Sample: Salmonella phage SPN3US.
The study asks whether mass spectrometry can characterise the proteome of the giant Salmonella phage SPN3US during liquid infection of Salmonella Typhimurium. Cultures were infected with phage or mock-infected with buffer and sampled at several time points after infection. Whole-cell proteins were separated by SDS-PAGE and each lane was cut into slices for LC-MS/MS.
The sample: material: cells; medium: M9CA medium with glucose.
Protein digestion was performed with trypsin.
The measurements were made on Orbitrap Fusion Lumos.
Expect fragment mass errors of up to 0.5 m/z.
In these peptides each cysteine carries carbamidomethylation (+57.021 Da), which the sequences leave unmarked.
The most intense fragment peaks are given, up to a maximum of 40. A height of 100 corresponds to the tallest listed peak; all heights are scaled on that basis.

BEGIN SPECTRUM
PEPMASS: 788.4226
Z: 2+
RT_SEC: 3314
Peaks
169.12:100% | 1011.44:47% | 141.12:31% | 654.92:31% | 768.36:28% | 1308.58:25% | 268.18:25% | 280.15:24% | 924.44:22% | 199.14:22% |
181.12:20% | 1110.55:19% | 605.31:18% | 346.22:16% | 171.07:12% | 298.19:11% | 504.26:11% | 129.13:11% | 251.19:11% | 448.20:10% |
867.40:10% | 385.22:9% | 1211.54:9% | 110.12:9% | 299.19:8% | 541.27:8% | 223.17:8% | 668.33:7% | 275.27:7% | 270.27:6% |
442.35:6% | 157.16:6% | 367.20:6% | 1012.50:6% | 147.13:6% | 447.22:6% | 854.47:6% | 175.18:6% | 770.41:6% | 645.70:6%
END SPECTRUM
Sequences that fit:
1. [+26.0157]-AAVPTVSGVYTGTAQK | 80%
2. another sequence or form | 20%
Annotated peaks:
- 147.13: y1
- 275.27: y2
- 346.22: y3
- 447.22: y4
- 504.26: y5
- 605.31: y6
- 768.36: y7
- 867.40: y8
- 924.44: y9
- 1011.44: y10
- 1110.55: y11
- 1211.54: y12
- 1308.58: y13
- 654.92: y13++
- 169.12: b2
- 268.18: b3
- 129.13: y1-H2O
- 448.20: b5-H2O
- 141.12: a2
- 1012.50: y10 isotope